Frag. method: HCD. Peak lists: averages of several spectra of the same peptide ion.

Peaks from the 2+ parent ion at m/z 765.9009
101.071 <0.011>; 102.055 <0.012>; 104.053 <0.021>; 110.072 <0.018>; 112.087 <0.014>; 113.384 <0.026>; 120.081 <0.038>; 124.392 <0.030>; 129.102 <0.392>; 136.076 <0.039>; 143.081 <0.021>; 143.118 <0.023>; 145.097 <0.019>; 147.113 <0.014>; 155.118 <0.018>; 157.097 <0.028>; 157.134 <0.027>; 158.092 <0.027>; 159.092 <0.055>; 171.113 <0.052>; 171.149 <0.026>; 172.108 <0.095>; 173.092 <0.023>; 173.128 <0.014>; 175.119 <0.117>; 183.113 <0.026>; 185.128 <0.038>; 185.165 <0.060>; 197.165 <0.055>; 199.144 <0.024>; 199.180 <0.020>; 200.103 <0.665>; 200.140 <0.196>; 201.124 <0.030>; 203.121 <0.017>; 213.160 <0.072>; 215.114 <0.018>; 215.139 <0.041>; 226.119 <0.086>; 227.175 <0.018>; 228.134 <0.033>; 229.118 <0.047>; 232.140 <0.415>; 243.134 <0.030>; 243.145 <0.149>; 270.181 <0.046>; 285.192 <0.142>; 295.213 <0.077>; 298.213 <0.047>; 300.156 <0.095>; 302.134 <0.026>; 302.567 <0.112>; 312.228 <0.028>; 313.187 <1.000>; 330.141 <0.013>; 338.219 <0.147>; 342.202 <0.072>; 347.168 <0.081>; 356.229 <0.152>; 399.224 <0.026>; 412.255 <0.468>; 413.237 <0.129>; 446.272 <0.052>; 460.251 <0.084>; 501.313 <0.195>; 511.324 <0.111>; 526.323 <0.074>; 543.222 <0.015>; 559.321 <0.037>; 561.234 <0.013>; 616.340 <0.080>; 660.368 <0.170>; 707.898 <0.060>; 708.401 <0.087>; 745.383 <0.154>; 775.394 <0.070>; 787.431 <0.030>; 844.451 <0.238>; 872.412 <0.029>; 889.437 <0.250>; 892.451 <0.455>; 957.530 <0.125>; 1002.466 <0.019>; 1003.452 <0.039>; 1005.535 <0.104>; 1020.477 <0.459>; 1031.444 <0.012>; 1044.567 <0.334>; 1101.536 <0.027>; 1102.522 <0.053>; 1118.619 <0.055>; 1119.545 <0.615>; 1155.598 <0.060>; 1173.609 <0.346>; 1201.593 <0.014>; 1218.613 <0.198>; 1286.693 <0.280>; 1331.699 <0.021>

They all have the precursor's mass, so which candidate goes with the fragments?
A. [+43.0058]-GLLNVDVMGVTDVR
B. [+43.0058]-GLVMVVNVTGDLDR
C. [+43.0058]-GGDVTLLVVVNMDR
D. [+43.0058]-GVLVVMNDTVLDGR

Answer: D
Matched fragment ions of the b and y series: 1 for A, 5 for B, 1 for C and 16 for D.

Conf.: near certain
Interpreted peaks: [(104.053, "imm(M)"), (112.087, "imm(R-NH3)"), (158.092, "y1-NH3"), (171.149, "int. VV-CO"), (172.108, "a2"), (173.128, "int. TV-CO"), (175.119, "y1"), (183.113, "int. TV-H2O"), (185.165, "int. VL-CO"), (199.144, "int. VV"), (200.103, "b2"), (201.124, "int. TV"), (213.160, "int. VL"), (215.114, "y2-NH3"), (229.118, "int. LD"), (232.140, "y2"), (285.192, "a3"), (312.228, "int. VLV"), (313.187, "b3"), (330.141, "y3-NH3"), (347.168, "y3"), (412.255, "b4"), (460.251, "y4"), (511.324, "b5"), (559.321, "y5"), (660.368, "y6"), (775.394, "y7"), (872.412, "y8-NH3"), (889.437, "y8"), (1002.466, "y9-H2O"), (1003.452, "y9-NH3"), (1020.477, "y9"), (1101.536, "y10-H2O"), (1102.522, "y10-NH3"), (1119.545, "y10"), (1201.593, "y11-NH3"), (1218.613, "y11"), (1331.699, "y12")]